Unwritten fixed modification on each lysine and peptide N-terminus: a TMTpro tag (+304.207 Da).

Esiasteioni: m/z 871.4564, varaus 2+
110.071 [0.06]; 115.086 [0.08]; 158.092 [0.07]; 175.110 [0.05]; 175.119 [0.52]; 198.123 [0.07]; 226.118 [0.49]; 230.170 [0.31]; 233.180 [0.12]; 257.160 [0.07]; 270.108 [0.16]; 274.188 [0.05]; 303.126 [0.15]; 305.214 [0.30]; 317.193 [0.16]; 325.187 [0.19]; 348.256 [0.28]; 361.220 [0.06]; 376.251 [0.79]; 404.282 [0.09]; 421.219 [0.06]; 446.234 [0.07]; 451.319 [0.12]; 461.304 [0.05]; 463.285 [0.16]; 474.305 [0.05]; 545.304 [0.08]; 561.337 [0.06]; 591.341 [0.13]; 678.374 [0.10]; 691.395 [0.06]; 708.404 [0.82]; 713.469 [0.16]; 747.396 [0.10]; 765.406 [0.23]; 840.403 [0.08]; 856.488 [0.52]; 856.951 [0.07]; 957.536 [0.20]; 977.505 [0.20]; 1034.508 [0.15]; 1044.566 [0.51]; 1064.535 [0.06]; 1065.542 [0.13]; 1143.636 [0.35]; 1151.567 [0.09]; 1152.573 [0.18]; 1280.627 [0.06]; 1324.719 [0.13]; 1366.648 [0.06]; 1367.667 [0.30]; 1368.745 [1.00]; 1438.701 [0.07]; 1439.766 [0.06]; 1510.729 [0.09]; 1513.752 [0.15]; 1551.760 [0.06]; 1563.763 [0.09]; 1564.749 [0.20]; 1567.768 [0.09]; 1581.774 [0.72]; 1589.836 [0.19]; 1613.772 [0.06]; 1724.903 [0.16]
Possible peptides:
#1 ASQSSPGDFSISVR: 99%
Mods: only the fixed ones | Formula: C68[13C]7H121N19[15N]2O26 | Theoretical neutral mass: 1740.8967 Da | Precursor error: +0.9 ppm | Bond coverage: 11 of 13 | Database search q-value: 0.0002 | Species: Mus musculus | Stretches of unproven order: P6-D8
Matched peaks: 175.119 [y1]; 274.188 [y2]; 361.220 [y3]; 474.305 [y4]; 561.337 [y5]; 708.404 [y6]; 977.505 [y9]; 1064.535 [y10]; 1151.567 [y11]; 1366.648 [y13]; 376.251 [b1]; 463.285 [b2]; 591.341 [b3]; 678.374 [b4]; 765.406 [b5]; 1034.508 [b8]; 158.092 [y1-NH3]; 257.160 [y2-NH3]; 747.396 [b5-H2O]; 348.256 [a1]; 270.108 [internal-PGD]; 305.214 [cleaved tag]

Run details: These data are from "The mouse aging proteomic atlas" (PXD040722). Sample: Mus musculus. Proteomic atlas of aging across eight mouse tissues (aorta, brain, heart, kidney, liver, lung, gastrocnemius muscle, abdominal skin) from male mice aged 6, 15, 24 and 30 months, with 4 biological replicates per age. Whole-tissue lysates and, for five tissues, a low-soluble protein-enriched fraction were analysed with TMT16plex labelling, so each multiplexed run combines all ages. Sample conditions: strain: C57BL/6J; genotype: wild type; mixed in run: ages 6, 15, 24 and 30 months. enzyme=trypsin. The instrument in this experiment was Orbitrap Fusion Lumos.